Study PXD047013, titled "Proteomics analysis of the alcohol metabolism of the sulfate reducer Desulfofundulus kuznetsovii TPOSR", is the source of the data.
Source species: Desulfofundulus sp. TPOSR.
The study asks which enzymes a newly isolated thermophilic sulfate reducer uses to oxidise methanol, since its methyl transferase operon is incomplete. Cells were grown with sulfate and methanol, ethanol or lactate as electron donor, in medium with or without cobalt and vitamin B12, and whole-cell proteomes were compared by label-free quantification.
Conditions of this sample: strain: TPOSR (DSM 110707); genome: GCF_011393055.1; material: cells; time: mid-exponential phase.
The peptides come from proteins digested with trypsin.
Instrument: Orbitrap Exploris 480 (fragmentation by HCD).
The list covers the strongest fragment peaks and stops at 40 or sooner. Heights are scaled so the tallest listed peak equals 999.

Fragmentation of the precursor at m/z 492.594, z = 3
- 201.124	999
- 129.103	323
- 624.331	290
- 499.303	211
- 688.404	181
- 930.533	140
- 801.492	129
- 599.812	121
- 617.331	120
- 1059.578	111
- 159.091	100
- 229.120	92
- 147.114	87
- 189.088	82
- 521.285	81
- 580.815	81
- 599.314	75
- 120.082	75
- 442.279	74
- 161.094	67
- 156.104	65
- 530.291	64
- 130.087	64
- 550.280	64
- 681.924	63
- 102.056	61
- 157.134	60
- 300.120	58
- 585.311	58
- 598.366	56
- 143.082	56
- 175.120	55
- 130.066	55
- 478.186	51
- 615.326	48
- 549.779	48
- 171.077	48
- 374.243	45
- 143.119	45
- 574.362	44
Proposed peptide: DISTEEINEKGIK (confidence 99%)
Formula: C62H106N16O25
Theoretical neutral mass: 1474.7515 Da
Explained intensity: 66%
Bonds covered: 8 of 12
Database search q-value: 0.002
From protein: sulfate adenylyltransferase (SAMN02745219_03055, A0A1M6L4S9)
Protein positions: 83-95
Termini: one end was not made by the enzyme
Peak identities: 102.056 [Imm-E]; 129.103 [y1-H2O]; 130.087 [y1-NH3]; 147.114 [y1]; 161.094 [internal ST-CO]; 171.077 [internal ST-H2O]; 189.088 [internal ST]; 201.124 [a2]; 229.120 [b2]; 521.285 [y9-H2O(2+)]; 530.291 [y9(2+)]; 574.362 [y5]; 580.815 [y10(2+)]; 615.326 [y11-H2O(2+)]; 624.331 [y11(2+)]; 688.404 [y6]; 801.492 [y7]; 930.533 [y8]; 1059.578 [y9]